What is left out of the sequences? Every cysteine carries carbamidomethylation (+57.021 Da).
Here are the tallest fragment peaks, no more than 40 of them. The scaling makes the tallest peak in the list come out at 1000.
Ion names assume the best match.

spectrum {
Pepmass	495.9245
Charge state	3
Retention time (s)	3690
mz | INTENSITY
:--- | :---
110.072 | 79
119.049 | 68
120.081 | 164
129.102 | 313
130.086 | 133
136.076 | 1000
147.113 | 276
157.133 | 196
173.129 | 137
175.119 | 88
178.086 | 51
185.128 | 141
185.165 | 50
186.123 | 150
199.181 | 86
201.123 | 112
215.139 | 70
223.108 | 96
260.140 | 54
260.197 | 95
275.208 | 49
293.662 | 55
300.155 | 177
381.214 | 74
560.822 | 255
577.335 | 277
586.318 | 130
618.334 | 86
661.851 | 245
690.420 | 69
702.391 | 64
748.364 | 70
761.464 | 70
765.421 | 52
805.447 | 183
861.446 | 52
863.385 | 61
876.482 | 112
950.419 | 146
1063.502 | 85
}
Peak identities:
m/z 136.076: Y immonium
m/z 129.102: y1-H2O
m/z 147.113: y1
m/z 560.822: y9++
m/z 661.851: y11++
m/z 130.086: y1-NH3
m/z 223.108: a2
m/z 260.197: y2
m/z 618.334: y10++
Suggested sequence: YSDVRDVYDIIK - 90%
Modified residues: none
Molecular formula: C67H104N16O22
Calculated monoisotopic mass: 1484.7511 Da
Explained intensity: 44%
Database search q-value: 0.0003
Source protein: Pentatricopeptide repeat-containing protein 2, mitochondrial (100121091, A0A7M7LJG7)
Location: 168-179
Neutral mass: 1484.752 Da
Stretches of unproven order: V4-I10

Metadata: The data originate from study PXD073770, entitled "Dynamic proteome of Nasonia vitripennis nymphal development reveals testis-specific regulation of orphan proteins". The material is from Nasonia vitripennis. Peptides were generated by digestion with trypsin. Measurements were performed with Q Exactive HF as the instrument.